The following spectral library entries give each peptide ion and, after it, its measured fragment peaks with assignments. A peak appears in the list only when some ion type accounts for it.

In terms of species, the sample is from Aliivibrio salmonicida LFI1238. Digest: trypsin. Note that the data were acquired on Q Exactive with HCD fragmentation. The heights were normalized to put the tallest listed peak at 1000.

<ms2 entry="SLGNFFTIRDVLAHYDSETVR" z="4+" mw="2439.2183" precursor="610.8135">
<m_z>173.128 175.119 201.123 240.134 258.145 319.140 375.234 503.733 591.311 690.356 706.336 747.374 869.399 887.955 961.492 1006.458 1077.498</m_z>
<relInt>1000 130 140 37 61 55 61 207 220 45 254 190 363 55 73 106 56</relInt>
<ann>"a2" "y1" "b2" "b3-H2O" "b3" "int. GNF" "y3" "y8++" "y5" "y17+++" "y6" "y19+++" "y7" "y15++" "y16++" "y8" "y9"</ann>
</ms2>
Posterior probability: 99%